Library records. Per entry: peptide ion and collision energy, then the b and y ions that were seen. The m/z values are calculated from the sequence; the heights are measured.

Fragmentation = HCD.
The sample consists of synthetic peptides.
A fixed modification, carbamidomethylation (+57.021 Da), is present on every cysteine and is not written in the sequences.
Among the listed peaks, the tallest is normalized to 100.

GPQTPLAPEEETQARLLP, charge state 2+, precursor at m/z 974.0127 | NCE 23
283.140:11 "b3"
384.188:79 "b4"
594.325:16 "b6"
665.362:89 "b7"
782.422:37 "y14^2+"
832.946:11 "y15^2+"
1282.664:100 "y11"
1353.701:16 "y12"
1563.838:58 "y14"
1664.885:5 "y15"

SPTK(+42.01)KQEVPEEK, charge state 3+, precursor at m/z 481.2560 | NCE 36
147.113:16 "y1"
185.092:14 "b2"
251.629:12 "y4^2+"
276.155:36 "y2"
286.140:2 "b3"
356.703:3 "b6^2+"
405.198:7 "y3"
421.224:5 "b7^2+"
456.245:7 "b4"
493.761:3 "y8^2+"
502.251:100 "y4"
578.814:6 "y9^2+"
584.340:3 "b5"
601.319:12 "y5"
629.338:8 "y10^2+"
677.864:2 "y11^2+"
712.399:5 "b6"
730.362:6 "y6"
858.420:5 "y7"
940.510:1 "b8"
986.515:6 "y8"

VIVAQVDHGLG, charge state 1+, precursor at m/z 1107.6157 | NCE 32
213.160:65 "b2"
312.228:58 "b3"
383.204:100 "y4"
383.265:39 "b4"
498.231:70 "y5"
511.324:59 "b5"
597.299:43 "y6"
610.392:25 "b6"
725.419:23 "b7"
796.395:47 "y8"
862.478:55 "b8"
895.463:26 "y9"
919.500:84 "b9"
1032.584:44 "b10"

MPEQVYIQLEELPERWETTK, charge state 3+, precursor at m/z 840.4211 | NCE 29
147.113:9 "y1"
229.101:12 "b2"
248.160:11 "y2"
349.208:15 "y3"
358.143:28 "b3"
410.719:4 "y6^2+"
478.251:1 "y4"
486.202:22 "b4"
523.767:14 "y8^2+"
580.309:17 "y9^2+"
585.270:23 "b5"
644.830:8 "y10^2+"
664.330:3 "y5"
709.352:7 "y11^2+"
748.333:11 "b6"
765.894:14 "y12^2+"
820.431:4 "y6"
829.923:32 "y13^2+"
861.417:10 "b7"
886.465:36 "y14^2+"
949.474:2 "y7"
967.997:100 "y15^2+"
989.476:11 "b8"
1017.531:56 "y16^2+"
1046.526:55 "y8"
1081.560:40 "y17^2+"
1086.027:2 "b17^2+"
1102.560:4 "b9"
1146.081:37 "y18^2+"
1159.611:12 "y9"
1187.075:2 "b19^2+"
1194.608:32 "y19^2+"
1231.603:3 "b10"
1288.653:11 "y10"
1360.645:3 "b11"
1417.696:10 "y11"
1530.780:9 "y12"
1658.838:6 "y13"
1771.922:2 "y14"

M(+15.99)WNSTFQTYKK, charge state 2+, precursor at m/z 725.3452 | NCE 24
147.113:20 "y1"
275.208:21 "y2"
334.122:70 "b2"
438.271:16 "y3"
448.165:24 "b3"
535.197:10 "b4"
539.319:24 "y4"
558.788:9 "y9^2+"
636.245:3 "b5"
651.828:7 "y10^2+"
667.377:17 "y5"
783.313:4 "b6"
814.446:29 "y6"
911.372:5 "b7"
915.493:25 "y7"
1002.525:59 "y8"
1012.419:4 "b8"
1116.568:100 "y9"
1175.483:6 "b9"
1302.648:13 "y10"

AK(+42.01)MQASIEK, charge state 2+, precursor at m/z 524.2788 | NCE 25
147.113:5 "y1"
242.150:64 "b2"
276.155:6 "y2"
373.190:8 "b3"
389.239:3 "y3"
403.707:2 "y7^2+"
476.271:7 "y4"
488.760:21 "y8^2+"
501.249:3 "b4"
547.309:11 "y5"
572.286:3 "b5"
659.318:2 "b6"
675.367:22 "y6"
806.408:100 "y7"
901.445:2 "b8"

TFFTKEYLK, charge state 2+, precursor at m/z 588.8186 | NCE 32
147.113:34 "y1"
249.123:71 "b2"
260.197:9 "y2"
340.703:1 "y5^2+"
391.226:4 "y6^2+"
396.192:8 "b3"
423.260:17 "y3"
464.761:50 "y7^2+"
497.239:3 "b4"
538.295:28 "y8^2+"
552.303:16 "y4"
625.334:2 "b5"
680.398:21 "y5"
754.377:9 "b6"
781.445:50 "y6"
917.440:8 "b7"
928.514:100 "y7"
1030.524:4 "b8"
1075.582:4 "y8"

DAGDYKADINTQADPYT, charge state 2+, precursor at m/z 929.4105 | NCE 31
187.071:9 "b2"
244.093:4 "b3"
283.129:26 "y2"
359.120:15 "b4"
380.182:100 "y3"
495.209:18 "y4"
522.183:12 "b5"
532.238:1 "b10^2+"
566.246:2 "y5"
582.762:6 "b11^2+"
646.791:1 "b12^2+"
650.278:7 "b6"
682.310:3 "b13^2+"
694.304:2 "y6"
721.315:16 "b7"
788.350:2 "b15^2+"
795.352:2 "y7"
836.342:20 "b8"
949.426:20 "b9"
1063.469:10 "b10"
1164.517:5 "b11"
1292.575:8 "b12"
1336.638:1 "y12"
1363.612:8 "b13"
1478.639:38 "b14"

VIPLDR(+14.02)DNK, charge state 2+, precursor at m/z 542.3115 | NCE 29
147.113:1 "y1"
213.160:8 "b2"
261.156:8 "y2"
436.235:100 "y7^2+"
492.777:3 "y8^2+"
546.299:2 "y4"
661.326:3 "y5"
774.410:3 "y6"
823.467:2 "b7"
871.463:45 "y7"